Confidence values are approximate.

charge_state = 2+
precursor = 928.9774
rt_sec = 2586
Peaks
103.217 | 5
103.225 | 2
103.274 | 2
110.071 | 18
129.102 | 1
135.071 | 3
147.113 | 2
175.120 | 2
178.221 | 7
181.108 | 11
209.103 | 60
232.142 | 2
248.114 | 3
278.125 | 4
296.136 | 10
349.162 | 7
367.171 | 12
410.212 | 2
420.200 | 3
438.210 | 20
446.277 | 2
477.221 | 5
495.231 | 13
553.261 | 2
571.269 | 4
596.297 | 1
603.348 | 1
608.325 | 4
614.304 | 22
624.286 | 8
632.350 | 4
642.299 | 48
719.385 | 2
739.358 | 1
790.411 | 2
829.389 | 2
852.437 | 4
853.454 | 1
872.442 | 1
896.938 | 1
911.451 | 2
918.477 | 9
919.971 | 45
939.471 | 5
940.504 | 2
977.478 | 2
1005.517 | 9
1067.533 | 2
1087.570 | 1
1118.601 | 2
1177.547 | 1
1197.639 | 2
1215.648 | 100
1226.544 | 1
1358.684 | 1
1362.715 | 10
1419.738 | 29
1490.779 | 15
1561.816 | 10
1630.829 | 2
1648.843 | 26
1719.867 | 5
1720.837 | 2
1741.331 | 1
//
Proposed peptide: HASAAGFPLSGAASWTLGR
Confidence: 0.99
PTMs: none; Formula: C83H125N25O24; Theoretical neutral mass: 1855.9329 Da; Precursor mass error: +3.9 ppm; Share of listed intensity explained: 91%; Bond coverage: 16 of 18; Order not shown by the fragments: G11-A12, T16-L17
Ions assigned: imm H at 110.07 | y1+ at 175.12 | a2+ at 181.11 | b2+ at 209.10 | y2+ at 232.14 | b3-H2O+ at 278.13 | b3+ at 296.14 | b4-H2O+ at 349.16 | b4+ at 367.17 | a5+ at 410.21 | b5-H2O+ at 420.20 | b5+ at 438.21 | y4+ at 446.28 | b6-H2O+ at 477.22 | b6+ at 495.23 | y12++ at 608.33 | a7+ at 614.30 | b7-H2O+ at 624.29 | y5+ at 632.35 | b7+ at 642.30 | y6+ at 719.39 | b8+ at 739.36 | y7+ at 790.41 | b9+ at 852.44 | b9+ 13C at 853.45 | y9+ at 918.48 | parent-H2O++ at 919.97 | b10+ at 939.47 | y10+ at 1005.52 | b12+ at 1067.53 | y11+ at 1118.60 | y12-H2O+ at 1197.64 | y12+ at 1215.65 | y13+ at 1362.72 | y14+ at 1419.74 | y15+ at 1490.78 | y16+ at 1561.82 | y17-H2O+ at 1630.83 | y17+ at 1648.84 | y18+ at 1719.87

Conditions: The sample: run type: standard; material: synthetic tryptic peptide pool. Spectra were acquired by HCD fragmentation; the instrument was Orbitrap Fusion ETD. Sample: chemically synthesised peptides.